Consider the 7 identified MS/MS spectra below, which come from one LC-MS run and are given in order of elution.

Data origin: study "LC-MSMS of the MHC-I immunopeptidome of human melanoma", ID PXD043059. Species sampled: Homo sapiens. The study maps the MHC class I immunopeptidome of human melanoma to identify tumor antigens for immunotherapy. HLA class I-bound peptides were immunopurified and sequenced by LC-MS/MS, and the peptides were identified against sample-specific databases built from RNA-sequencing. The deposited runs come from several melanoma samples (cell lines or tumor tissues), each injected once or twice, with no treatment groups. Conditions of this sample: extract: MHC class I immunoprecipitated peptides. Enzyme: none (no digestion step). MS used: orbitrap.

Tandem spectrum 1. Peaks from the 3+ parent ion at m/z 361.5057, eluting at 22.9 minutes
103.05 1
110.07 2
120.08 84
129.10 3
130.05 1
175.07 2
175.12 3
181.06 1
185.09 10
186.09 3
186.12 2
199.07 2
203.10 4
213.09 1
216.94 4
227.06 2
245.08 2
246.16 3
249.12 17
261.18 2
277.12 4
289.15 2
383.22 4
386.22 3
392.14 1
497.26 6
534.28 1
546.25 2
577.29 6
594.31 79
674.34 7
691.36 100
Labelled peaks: 691.36: y6 | 120.08: Imm-F | 594.31: y5 | 249.12: a2 | 185.09: DP-28 internal | 674.34: y6-17 | 497.26: y4 | 577.29: y5-17 | 383.22: y3 | 277.12: b2 | 246.16: y2 | 175.12: y1 | 289.15: y5-17^2 | 227.06: ED-18 internal | 110.07: Imm-H | 245.08: ED internal | 392.14: b3 | 213.09: DP internal
Best hit: FEDPPNHAR (near certain)
From protein: DNA (cytosine-5)-methyltransferase 1 (DNMT1, P26358)
Location: 1096-1104

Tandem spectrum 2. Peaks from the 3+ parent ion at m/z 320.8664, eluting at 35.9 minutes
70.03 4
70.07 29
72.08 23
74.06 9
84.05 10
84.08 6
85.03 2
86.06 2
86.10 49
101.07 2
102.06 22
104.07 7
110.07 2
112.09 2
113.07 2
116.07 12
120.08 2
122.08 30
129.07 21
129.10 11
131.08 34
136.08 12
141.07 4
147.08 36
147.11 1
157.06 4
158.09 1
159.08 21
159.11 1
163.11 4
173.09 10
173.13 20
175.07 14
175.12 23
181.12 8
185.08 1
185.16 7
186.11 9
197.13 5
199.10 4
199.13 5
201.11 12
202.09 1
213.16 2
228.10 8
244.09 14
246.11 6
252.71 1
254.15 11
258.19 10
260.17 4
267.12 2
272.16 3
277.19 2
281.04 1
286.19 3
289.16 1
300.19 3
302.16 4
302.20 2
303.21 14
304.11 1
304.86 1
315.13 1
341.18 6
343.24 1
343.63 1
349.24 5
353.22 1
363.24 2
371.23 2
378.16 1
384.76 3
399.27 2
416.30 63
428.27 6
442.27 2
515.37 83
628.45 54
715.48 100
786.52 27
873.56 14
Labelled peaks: 715.48: y6 | 515.37: y4 | 416.30: y3 | 628.45: y5 | 86.10: Imm-L/I | 147.08: a2 | 131.08: SA-28 internal | 786.52: y7 | 72.08: Imm-V | 175.12: y1 | 159.08: SA internal | 175.07: b2 | 303.21: y2 | 873.56: y8 | 254.15: ASL-18 internal | 258.19: y4^2 | 228.10: b3-18 | 185.16: LV-28 internal | 246.11: b3 | 84.08: Imm-K-17 | 349.24: y6-18^2 | 157.06: b2-18 | 141.07: SA-18 internal | 384.76: y7-18^2 | 286.19: y2-17 | 272.16: ASL internal | 300.19: SLV internal | 213.16: LV internal | 399.27: y3-17 | 112.09: Imm-R-17 | 315.13: b4-18 | 158.09: y1-17
Best hit: SSASLVLKR (near certain)
From protein: Solute carrier family 25 member 3 (SLC25A3, Q00325)
Location: 297-305

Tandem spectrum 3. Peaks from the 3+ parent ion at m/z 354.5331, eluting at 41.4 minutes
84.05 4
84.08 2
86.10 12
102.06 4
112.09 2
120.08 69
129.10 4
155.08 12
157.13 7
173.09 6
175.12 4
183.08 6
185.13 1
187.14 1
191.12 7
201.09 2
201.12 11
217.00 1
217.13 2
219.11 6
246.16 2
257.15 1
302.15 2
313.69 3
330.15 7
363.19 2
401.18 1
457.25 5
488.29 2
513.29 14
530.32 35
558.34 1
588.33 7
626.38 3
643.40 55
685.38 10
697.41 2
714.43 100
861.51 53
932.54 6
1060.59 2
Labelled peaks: 714.43: y7 | 120.08: Imm-F | 643.40: y6 | 861.51: y8 | 530.32: y5 | 513.29: y5-17 | 86.10: Imm-L/I | 157.13: AI-28 internal | 191.12: AF-28 internal | 330.15: b3-18 | 932.54: y9 | 183.08: b2-18 | 219.11: AF internal | 173.09: a2 | 84.05: Imm-E-18 | 102.06: a1 | 175.12: y1 | 626.38: y6-17 | 313.69: y6-17^2 | 112.09: Imm-R-17 | 697.41: y7-17 | 201.09: b2 | 246.16: y2 | 401.18: b4-18 | 257.15: y5-17^2 | 185.13: AI internal
Best hit: EAFAIGARAR (near certain)
From protein: Flotillin-1 (FLOT1, O75955)
Location: 323-332

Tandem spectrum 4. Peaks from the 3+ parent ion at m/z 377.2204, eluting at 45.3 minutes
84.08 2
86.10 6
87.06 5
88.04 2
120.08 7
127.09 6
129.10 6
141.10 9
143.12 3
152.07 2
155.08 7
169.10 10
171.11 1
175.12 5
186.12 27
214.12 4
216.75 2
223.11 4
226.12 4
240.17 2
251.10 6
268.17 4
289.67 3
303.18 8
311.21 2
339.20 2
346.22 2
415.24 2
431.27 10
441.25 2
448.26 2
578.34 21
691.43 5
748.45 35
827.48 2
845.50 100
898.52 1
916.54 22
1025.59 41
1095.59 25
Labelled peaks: 845.50: y7 | 748.45: y6 | 186.12: a2 | 916.54: y8 | 578.34: y4 | 169.10: AP internal | 431.27: y3 | 141.10: AP-28 internal | 303.18: y2 | 120.08: Imm-F | 155.08: PG internal | 127.09: PG-28 internal | 86.10: Imm-L/I | 175.12: y1 | 87.06: a1 | 691.43: y5 | 214.12: b2 | 268.17: VAP internal | 226.12: APG internal | 289.67: y4^2 | 143.12: VA-28 internal | 827.48: b8 | 84.08: Imm-K-17 | 346.22: y5^2 | 415.24: PGIF internal | 339.20: APGI internal | 171.11: VA internal
Best hit: NVAPGIFKQR (near certain)
From protein: Ubiquitin carboxyl-terminal hydrolase 24 (USP24, Q9UPU5)
Location: 2358-2367

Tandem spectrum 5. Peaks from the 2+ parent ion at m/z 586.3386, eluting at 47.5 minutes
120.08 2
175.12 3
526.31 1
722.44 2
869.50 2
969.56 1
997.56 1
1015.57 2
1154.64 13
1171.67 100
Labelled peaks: 1171.67: precursor | 175.12: y1 | 722.44: b7 | 1015.57: y9 | 869.50: b8 | 120.08: Imm-F | 997.56: b9 | 526.31: b5 | 969.56: a9
Best hit: RGQLAPVFQR (very likely)
From protein: Conserved oligomeric Golgi complex subunit 8 (COG8, Q96MW5)
Location: 364-373

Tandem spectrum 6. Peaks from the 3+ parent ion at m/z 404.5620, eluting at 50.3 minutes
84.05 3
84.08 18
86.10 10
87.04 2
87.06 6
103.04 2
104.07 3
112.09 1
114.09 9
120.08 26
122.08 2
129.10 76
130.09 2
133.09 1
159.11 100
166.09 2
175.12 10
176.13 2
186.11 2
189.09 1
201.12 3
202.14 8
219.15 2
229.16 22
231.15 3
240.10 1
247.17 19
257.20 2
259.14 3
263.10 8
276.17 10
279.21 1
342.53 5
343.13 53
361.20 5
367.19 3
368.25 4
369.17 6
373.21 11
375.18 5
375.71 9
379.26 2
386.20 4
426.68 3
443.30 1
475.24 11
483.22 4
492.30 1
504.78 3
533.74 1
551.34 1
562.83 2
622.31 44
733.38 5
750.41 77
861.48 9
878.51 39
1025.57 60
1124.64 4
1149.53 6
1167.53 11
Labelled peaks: 159.11: a2 | 750.41: y5 | 1025.57: y7 | 622.31: y4 | 878.51: y6 | 120.08: Imm-F | 84.08: Imm-K-17 | 475.24: y3 | 175.12: y1 | 276.17: FK internal | 375.71: y5^2 | 861.48: y6-17 | 87.06: Imm-N | 342.53: y7^3 | 733.38: y5-17 | 361.20: y2 | 1124.64: y8 | 367.19: y5-17^2 | 504.78: y7-17^2 | 562.83: y8^2 | 257.20: KK internal | 112.09: Imm-R-17 | 551.34: FKKF internal
Best hit: SVFKKFNWR (near certain)
From protein: SWI/SNF-related matrix-associated actin-dependent regulator of chromatin subfamily A member 5 (SMARCA5, O60264)
Location: 295-303

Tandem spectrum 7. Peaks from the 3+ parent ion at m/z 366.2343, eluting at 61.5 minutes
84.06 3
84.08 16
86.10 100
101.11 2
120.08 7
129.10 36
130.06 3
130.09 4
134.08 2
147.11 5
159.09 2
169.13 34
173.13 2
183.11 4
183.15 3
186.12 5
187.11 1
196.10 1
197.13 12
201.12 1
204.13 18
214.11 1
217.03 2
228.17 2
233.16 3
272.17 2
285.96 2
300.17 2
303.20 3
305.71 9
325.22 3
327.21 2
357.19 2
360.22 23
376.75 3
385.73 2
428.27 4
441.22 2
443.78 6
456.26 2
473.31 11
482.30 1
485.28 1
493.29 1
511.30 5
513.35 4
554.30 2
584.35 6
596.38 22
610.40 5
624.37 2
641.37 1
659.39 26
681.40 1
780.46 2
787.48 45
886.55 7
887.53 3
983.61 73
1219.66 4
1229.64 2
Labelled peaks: 86.10: Imm-L/I | 983.61: y9 | 787.48: y7 | 129.10: y1-18 | 169.13: PV-28 internal | 659.39: y6 | 360.22: y4 | 204.13: y2 | 84.08: Imm-K-17 | 197.13: PV internal | 473.31: y5 | 886.55: y8 | 443.78: y8^2 | 186.12: y2-18 | 511.30: PVKW internal | 147.11: y1 | 130.09: y1-17 | 428.27: KWI internal | 303.20: y3 | 325.22: PVK internal | 183.15: a2 | 228.17: VK internal | 385.73: y7-17^2 | 300.17: WI internal | 159.09: Imm-W | 101.11: Imm-K | 187.11: y2-17 | 485.28: KWIG internal
Best hit: IPVKWIGVGK (near certain)
From protein: Adenylosuccinate synthetase isozyme 2 (ADSS2, P30520)
Location: 438-447